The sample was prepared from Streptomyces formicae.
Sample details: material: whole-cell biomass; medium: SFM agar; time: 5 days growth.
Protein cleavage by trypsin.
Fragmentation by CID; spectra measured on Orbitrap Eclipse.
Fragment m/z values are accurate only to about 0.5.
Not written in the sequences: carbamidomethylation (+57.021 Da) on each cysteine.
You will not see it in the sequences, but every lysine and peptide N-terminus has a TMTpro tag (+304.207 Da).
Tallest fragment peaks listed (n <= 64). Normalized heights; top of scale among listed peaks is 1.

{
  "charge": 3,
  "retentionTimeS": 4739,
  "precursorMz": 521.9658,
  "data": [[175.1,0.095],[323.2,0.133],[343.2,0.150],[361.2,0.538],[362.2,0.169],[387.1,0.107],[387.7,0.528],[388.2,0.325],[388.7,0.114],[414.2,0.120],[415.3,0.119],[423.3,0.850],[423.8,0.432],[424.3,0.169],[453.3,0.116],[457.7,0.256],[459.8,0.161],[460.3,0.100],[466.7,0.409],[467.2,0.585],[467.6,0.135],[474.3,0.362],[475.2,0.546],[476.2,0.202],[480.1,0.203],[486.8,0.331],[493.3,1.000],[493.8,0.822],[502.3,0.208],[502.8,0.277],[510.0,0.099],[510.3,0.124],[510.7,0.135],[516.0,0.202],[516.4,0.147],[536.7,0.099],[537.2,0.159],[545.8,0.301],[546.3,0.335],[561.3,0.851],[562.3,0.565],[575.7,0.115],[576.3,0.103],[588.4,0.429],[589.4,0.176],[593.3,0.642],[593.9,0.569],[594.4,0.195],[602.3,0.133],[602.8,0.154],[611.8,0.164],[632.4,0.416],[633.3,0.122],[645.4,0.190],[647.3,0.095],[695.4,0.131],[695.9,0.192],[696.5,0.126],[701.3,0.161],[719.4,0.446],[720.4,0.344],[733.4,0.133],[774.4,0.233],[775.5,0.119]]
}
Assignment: AVIGEASASLWR
Certainty: 0.99
Molecular formula: C64[13C]7H115N17[15N]2O20
Precursor mass error: +0.9 ppm
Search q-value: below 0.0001
Source protein: 5'-deoxynucleotidase (KY5_3241, A0A291Q990)
Protein's organism: Streptomyces formicae
Order not fixed by the main ion series: A1-V2
What each peak is:
m/z 175.1: y1
m/z 343.2: y2-H2O
m/z 361.2: y2
m/z 362.2: y2 M+1
m/z 423.3: b6++
m/z 460.3: y8++
m/z 467.2: b7++
m/z 474.3: y3
m/z 475.2: b2
m/z 476.2: b2 M+1
m/z 493.3: b8-H2O++
m/z 502.3: b8++
m/z 516.0: precursor-H2O+++
m/z 561.3: y4
m/z 588.4: b3
m/z 589.4: b3 M+1
m/z 593.3: b10-H2O++
m/z 602.3: b10++
m/z 632.4: y5
m/z 633.3: y5 M+1
m/z 645.4: b4
m/z 695.4: b11++
m/z 719.4: y6
m/z 774.4: b5
m/z 775.5: b5 M+1